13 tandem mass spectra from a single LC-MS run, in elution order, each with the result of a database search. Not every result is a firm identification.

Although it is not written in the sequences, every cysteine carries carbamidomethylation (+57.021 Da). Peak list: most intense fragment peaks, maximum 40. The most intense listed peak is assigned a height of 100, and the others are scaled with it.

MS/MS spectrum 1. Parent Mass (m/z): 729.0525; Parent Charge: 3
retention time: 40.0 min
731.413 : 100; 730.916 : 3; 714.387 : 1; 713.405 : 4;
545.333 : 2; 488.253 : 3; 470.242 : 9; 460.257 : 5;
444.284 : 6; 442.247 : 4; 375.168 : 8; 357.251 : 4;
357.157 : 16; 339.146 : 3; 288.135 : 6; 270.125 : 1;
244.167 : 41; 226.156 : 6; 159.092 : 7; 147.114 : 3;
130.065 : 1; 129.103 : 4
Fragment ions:
y1-H2O+ 129.10
y1+ 147.11
Possible peptides:
#1 IQQATHFKPVIDETDGKEK selected as M+1 (20%)
#2 KISLEGDELVREQNCGPLK (10%)

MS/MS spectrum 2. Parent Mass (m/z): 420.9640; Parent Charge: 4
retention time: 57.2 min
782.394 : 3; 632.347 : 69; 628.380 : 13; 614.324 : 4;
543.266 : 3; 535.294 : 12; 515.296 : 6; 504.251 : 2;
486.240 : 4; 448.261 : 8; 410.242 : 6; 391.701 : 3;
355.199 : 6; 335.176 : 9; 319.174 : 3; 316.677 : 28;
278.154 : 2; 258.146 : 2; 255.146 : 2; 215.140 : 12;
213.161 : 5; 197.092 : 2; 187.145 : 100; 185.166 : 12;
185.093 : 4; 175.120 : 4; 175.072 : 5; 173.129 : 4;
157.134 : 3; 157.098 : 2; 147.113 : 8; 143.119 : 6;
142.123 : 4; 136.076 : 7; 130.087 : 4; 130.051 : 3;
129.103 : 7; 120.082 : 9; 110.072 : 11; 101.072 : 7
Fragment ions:
H immonium 110.07
F immonium 120.08
a2+ 175.07
y1+ 175.12
y3+ 319.17
y8++ 391.70
y5+ 543.27
y8+ 782.39
Possible peptides:
#1 DSALFHNLPAASHSGR selected as M+1 (50%)

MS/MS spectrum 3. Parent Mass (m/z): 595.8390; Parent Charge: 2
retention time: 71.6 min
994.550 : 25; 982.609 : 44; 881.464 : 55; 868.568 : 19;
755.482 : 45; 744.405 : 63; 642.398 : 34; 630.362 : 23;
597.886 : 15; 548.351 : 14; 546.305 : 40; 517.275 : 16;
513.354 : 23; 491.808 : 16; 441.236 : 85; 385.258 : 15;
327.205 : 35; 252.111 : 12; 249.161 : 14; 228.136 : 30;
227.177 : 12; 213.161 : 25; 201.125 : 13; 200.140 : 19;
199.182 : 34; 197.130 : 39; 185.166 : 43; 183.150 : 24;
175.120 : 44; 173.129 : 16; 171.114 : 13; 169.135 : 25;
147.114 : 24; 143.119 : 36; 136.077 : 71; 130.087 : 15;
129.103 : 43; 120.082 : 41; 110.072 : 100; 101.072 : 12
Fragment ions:
H immonium 110.07
a2+ 169.14
y1+ 175.12
internal LV-CO 185.17
b2+ 197.13
internal NL-CO 200.14
internal LV 213.16
internal NL 228.14
internal HN 252.11
internal NLV 327.21
y7++ 441.24
y4+ 517.28
y9++ 546.31
y5+ 630.36
y6+ 744.41
y7+ 881.46
y8+ 994.55
Possible peptides:
#1 VPIHNLVNER (99%)
Monoisotopic mass: 1189.6568 Da
Mass error: +5.6 ppm
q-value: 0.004
Species: Candida albicans

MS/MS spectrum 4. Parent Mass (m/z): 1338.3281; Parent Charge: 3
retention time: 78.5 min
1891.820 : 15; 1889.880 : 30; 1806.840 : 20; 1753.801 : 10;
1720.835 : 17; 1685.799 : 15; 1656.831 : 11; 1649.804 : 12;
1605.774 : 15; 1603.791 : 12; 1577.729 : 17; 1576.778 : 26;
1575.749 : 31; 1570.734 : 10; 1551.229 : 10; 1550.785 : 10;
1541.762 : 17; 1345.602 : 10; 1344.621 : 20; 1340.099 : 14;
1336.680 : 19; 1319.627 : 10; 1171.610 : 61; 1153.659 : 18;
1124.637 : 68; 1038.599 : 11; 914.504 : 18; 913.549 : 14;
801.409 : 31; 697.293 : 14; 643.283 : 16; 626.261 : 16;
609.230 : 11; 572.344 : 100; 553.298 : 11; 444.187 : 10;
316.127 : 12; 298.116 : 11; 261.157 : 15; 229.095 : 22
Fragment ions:
b2+ 229.10
y2+ 261.16
b3-H2O+ 298.12
b3+ 316.13
b4+ 444.19
internal PIIND 553.30
y5+ 572.34
b6-NH3+ 626.26
b6+ 643.28
b7-NH3+ 697.29
y7+ 801.41
y8+ 914.50
y10+ 1124.64
b13+ 1345.60
b15+ 1570.73
y30-NH3++ 1605.77
y31++ 1649.80
y15+ 1656.83
b33++ 1720.84
Possible peptides:
#1 NNSQQAAAQ[Deamidated]STSRPQPSPAFNTADTSTQPIINDPTLNK selected as M+1 (35%)
#2 NNSQQAAAQSTSRPQ[Deamidated]PSPAFNTADTSTQPIINDPTLNK selected as M+1 (30%)
#3 NNSQQAAAQSTSRPQPSPAFNTADTSTQPIINDPTLNK selected as M+2 (10%)
#4 NNSQQAAAQSTSRPQPSPAFN[Deamidated]TADTSTQPIINDPTLNK selected as M+1 (10%)
Species: Candida albicans

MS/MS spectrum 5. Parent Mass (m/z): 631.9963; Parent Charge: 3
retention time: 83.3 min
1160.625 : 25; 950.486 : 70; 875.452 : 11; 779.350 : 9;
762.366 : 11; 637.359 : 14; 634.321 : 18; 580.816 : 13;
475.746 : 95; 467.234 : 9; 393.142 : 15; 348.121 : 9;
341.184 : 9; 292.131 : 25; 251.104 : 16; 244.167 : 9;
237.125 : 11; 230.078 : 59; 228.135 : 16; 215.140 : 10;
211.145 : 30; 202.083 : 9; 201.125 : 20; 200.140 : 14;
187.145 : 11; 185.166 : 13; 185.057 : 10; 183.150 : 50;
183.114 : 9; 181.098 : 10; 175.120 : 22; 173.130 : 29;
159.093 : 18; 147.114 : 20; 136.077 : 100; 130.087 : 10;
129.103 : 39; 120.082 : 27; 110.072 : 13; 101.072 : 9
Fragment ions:
Q immonium 101.07
H immonium 110.07
Y immonium 136.08
y1+ 175.12
internal LP-CO 183.15
internal QV-CO 200.14
a2+ 202.08
internal LP 211.15
internal QV 228.14
b2+ 230.08
internal YQ 292.13
b3+ 393.14
y8-NH3++ 467.23
y8++ 475.75
y10++ 580.82
y11++ 637.36
y8+ 950.49
y10+ 1160.63
Possible peptides:
#1 DNYQVLPIPNNHELAR selected as M+1 (90%)
Monoisotopic mass: 1891.9541 Da
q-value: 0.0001
Species: Candida albicans

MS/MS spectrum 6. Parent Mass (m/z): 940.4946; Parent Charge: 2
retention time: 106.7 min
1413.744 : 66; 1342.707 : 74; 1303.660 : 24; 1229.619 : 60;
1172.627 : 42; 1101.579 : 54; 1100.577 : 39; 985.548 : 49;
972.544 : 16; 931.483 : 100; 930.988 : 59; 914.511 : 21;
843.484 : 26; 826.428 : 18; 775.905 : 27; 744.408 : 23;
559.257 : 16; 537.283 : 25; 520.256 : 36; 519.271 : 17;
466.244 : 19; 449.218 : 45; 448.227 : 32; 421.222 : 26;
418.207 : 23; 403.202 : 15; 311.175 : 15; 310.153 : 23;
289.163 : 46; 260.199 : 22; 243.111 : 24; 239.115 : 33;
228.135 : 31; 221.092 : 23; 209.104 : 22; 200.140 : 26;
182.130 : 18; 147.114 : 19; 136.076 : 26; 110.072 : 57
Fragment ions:
H immonium 110.07
a2+ 200.14
internal HA 209.10
b2+ 228.14
internal TH 239.12
y3+ 289.16
internal THA 310.15
b3-H2O+ 311.18
y4+ 418.21
b4-NH3+ 449.22
b4+ 466.24
b5-H2O+ 519.27
b5-NH3+ 520.26
b5+ 537.28
y7+ 744.41
y15++ 775.91
y16++ 826.43
y9+ 914.51
parent-H2O++ 930.99
parent-NH3++ 931.48
y10+ 985.55
y11+ 1100.58
y11+ isotope 1101.58
y12+ 1229.62
y13+ 1342.71
y14+ 1413.74
Possible peptides:
#1 QVTHALEDAAVNLVEGGR selected as M+1 (99%)
Monoisotopic mass: 1877.9595 Da
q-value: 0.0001
Species: Candida albicans

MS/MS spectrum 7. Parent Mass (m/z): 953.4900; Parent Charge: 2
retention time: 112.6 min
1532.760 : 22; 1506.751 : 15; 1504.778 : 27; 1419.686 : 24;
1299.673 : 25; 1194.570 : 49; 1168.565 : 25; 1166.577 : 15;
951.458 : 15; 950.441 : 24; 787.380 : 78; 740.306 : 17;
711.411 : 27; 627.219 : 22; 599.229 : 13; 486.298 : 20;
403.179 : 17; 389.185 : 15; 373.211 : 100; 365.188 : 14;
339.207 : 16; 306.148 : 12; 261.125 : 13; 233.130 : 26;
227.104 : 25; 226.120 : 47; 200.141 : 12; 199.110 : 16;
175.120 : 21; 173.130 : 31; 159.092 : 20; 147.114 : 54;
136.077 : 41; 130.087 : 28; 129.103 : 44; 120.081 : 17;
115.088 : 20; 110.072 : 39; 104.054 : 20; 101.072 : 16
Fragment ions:
Q immonium 101.07
M immonium 104.05
F immonium 120.08
y1-H2O+ 129.10
y1-NH3+ 130.09
Y immonium 136.08
y1+ 147.11
internal PE-CO 199.11
internal PQ 226.12
internal PE 227.10
internal YP-CO 233.13
internal YP 261.13
internal PQL 339.21
y3+ 373.21
b3+ 403.18
y4+ 486.30
y6+ 711.41
b7+ 787.38
b8+ 950.44
a10+ 1166.58
b10+ 1194.57
b12+ 1419.69
a13+ 1504.78
b13+ 1532.76
Possible peptides:
#1 RMDIGVDYPFPQLPEK selected as M+1 (90%)
Monoisotopic mass: 1903.9502 Da
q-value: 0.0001
Species: Candida albicans

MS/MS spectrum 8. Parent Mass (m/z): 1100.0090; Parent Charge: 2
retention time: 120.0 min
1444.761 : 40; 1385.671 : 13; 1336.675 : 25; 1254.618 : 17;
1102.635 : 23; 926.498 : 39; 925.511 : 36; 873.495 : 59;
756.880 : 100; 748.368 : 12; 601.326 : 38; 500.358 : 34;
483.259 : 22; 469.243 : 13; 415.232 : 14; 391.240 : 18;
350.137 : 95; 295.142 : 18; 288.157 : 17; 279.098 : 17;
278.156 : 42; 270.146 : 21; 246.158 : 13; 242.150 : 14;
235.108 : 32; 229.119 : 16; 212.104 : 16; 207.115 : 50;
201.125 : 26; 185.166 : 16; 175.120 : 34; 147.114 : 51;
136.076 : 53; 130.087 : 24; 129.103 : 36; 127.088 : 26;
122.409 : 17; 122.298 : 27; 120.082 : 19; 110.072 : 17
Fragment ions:
H immonium 110.07
F immonium 120.08
y1-H2O+ 129.10
y1-NH3+ 130.09
Y immonium 136.08
y1+ 147.11
internal LS 201.13
a2+ 207.12
internal PGG 212.10
internal DL 229.12
b2+ 235.11
y2+ 278.16
internal YD 279.10
b3+ 350.14
y3+ 391.24
internal PGGSAI 483.26
y9+ 873.50
y12+ 1254.62
y13+ 1385.67
Possible peptides:
#1 AYDLSDFMDEHPGGSAIIMK selected as M+2 (90%)
Monoisotopic mass: 2195.9867 Da
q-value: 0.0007
Species: Candida albicans

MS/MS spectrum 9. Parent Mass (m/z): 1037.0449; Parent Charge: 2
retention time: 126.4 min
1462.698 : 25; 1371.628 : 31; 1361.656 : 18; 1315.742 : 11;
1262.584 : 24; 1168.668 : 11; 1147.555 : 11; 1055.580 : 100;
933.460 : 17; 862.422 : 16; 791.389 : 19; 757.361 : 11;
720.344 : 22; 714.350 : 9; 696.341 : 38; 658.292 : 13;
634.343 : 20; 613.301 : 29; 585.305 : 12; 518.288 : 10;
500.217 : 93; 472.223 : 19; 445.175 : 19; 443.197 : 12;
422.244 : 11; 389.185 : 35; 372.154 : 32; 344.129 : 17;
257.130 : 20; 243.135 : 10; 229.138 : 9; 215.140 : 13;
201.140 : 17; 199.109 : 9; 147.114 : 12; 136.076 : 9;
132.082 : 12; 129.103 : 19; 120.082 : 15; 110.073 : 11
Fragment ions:
F immonium 120.08
y1-H2O+ 129.10
y1+ 147.11
b2+ 199.11
internal PMD 344.13
internal PPIN 422.24
internal PMDV 443.20
b4+ 445.18
y6+ 634.34
b6+ 658.29
b7+ 757.36
y10+ 1055.58
y11+ 1168.67
y12+ 1315.74
Possible peptides:
#1 TPMDVNVFIPPINPTSTTK selected as M+1 (90%)
Monoisotopic mass: 2071.0660 Da
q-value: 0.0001
Species: Candida albicans

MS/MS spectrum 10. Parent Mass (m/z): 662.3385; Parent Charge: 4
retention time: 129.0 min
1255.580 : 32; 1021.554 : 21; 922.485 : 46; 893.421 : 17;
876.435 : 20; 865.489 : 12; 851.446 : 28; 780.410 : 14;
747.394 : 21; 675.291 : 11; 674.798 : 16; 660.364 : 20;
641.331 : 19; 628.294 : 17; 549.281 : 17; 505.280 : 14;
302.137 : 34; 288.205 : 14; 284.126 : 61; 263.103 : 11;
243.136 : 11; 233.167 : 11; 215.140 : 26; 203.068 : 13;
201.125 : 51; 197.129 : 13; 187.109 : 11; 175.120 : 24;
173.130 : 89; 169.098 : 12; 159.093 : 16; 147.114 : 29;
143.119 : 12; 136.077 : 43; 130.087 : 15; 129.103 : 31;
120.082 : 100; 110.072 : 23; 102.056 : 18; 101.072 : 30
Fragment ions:
Q immonium 101.07
E immonium 102.06
H immonium 110.07
F immonium 120.08
Y immonium 136.08
internal AP 169.10
a2+ 173.13
y1+ 175.12
internal VS 187.11
b2+ 201.13
y4+ 549.28
y10++ 628.29
y15++ 893.42
y10+ 1255.58
Possible peptides:
#1 TVVSIFVNPSQFAPHEDLDNYPR selected as M+1 (60%)

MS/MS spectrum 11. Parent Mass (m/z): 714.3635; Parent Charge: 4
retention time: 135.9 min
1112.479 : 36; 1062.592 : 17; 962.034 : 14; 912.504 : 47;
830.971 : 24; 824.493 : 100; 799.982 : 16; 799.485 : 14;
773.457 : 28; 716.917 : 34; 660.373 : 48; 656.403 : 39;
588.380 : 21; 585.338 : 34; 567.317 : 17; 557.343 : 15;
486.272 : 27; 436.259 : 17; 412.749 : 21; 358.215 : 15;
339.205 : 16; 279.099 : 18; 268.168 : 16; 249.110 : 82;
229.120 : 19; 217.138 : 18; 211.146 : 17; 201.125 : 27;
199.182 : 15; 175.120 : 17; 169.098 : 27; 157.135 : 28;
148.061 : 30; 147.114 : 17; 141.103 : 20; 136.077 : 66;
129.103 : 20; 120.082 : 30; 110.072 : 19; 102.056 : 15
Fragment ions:
E immonium 102.06
H immonium 110.07
Y immonium 136.08
y1+ 175.12
a2+ 201.13
b2+ 229.12
y12++ 660.37
y13++ 716.92
y14++ 773.46
y15++ 830.97
y16++ 912.50
y17++ 962.03
Possible peptides:
#1 LDDELCN[Deamidated]AVYDLIGGRPQHITQVAR (75%)
#2 LDDELCNAVYDLIGGRPQHITQVAR selected as M+1 (15%)
Species: Candida albicans

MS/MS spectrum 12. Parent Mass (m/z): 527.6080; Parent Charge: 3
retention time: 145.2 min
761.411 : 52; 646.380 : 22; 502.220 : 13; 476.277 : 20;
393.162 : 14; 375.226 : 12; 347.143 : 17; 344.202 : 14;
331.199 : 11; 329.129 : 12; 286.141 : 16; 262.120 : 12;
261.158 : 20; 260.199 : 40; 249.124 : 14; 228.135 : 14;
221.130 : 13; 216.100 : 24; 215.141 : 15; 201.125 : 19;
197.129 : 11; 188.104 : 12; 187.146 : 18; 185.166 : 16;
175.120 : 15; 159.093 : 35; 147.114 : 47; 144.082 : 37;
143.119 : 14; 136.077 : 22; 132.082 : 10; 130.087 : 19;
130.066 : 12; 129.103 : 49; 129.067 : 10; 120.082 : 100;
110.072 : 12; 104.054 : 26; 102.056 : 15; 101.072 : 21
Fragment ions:
M immonium 104.05
F immonium 120.08
y1-H2O+ 129.10
y1-NH3+ 130.09
y1+ 147.11
internal LT-CO 187.15
a2+ 188.10
internal LT-H2O 197.13
internal LT 215.14
b2+ 216.10
internal NI 228.14
y2+ 260.20
internal FN 262.12
internal N[Deamidated]GL 286.14
b3-H2O+ 329.13
b3+ 347.14
y3+ 375.23
internal MFN 393.16
y4+ 476.28
y6+ 646.38
y7+ 761.41
Possible peptides:
#1 NTMFNIVN[Deamidated]GLTDIK (90%)
Monoisotopic mass: 1579.7916 Da
Mass error: +6.7 ppm
Species: Candida albicans

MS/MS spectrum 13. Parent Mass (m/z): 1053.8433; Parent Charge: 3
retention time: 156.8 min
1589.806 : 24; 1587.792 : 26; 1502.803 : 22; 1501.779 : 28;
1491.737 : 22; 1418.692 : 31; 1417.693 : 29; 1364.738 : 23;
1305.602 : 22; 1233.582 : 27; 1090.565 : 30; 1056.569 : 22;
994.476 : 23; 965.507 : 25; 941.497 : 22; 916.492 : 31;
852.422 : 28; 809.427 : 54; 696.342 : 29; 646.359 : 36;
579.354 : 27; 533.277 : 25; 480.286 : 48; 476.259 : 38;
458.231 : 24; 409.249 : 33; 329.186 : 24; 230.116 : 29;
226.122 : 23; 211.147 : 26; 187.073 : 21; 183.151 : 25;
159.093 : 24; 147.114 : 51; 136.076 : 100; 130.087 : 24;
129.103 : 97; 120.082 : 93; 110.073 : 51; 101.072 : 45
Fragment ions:
Q immonium 101.07
F immonium 120.08
y1-H2O+ 129.10
y1-NH3+ 130.09
Y immonium 136.08
y1+ 147.11
W immonium 159.09
b2+ 230.12
b4+ 458.23
y8+ 916.49
y10+ 1090.57
y14+ 1501.78
Possible peptides:
#1 TQLDPSSVFEQFDYPSLNSSPWQVSTAK selected as M+1 (35%)

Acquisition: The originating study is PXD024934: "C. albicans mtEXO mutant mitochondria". Sample from Candida albicans. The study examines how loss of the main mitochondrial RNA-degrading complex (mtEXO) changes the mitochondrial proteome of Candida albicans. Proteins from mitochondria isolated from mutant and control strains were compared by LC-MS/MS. Conditions of this sample: material: isolated mitochondria; extract: FASP trypsin digest. The digest was prepared with trypsin. Run on LTQ Orbitrap Elite, fragmented with HCD.